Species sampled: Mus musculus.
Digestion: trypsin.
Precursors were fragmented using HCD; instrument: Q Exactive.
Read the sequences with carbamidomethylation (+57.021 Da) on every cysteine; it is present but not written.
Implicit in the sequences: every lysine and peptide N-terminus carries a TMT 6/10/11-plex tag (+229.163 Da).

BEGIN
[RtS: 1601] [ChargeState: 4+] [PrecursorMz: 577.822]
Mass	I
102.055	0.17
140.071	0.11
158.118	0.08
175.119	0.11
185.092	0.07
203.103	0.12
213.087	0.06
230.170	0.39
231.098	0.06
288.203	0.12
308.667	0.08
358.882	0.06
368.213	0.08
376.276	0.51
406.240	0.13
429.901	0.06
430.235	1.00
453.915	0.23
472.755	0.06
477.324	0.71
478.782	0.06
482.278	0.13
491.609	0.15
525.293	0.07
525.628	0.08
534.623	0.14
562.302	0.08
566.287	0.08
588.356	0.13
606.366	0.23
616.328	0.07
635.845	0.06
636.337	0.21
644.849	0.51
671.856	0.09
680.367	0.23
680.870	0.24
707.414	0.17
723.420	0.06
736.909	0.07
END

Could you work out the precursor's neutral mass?
Mass (neutral) 2307.259 Da, computed as (m/z − 1.00728) × 4.

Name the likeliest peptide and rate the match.
DRDKEADALETETK - 99%

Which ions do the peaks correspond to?
E immonium 102.06
internal ET-CO 203.10
internal ET-H2O 213.09
tag ion 230.17
internal ET 231.10
b3²⁺ 308.67
b5³⁺ 368.21
y1 376.28
b7³⁺ 430.24
b8³⁺ 453.92
y2 477.32
b4-NH3²⁺ 478.78
b9³⁺ 491.61
b10³⁺ 534.62
y3-H2O 588.36
y3 606.37
b3 616.33
b7-H2O²⁺ 635.85
b7-NH3²⁺ 636.34
b7²⁺ 644.85
b8-NH3²⁺ 671.86
b8²⁺ 680.37
b8²⁺ iso1 680.87
y4 707.41
b9²⁺ 736.91

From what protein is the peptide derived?
Pleckstrin homology-like domain family B member 1 (Phldb1, Q6PDH0), residues 795 to 808.

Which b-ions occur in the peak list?
b3, b5, b7, b8, b9 and b10.

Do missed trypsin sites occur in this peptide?
Yes; the enzyme missed 2, after R2 and K4.

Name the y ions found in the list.
y1, y2, y3 and y4.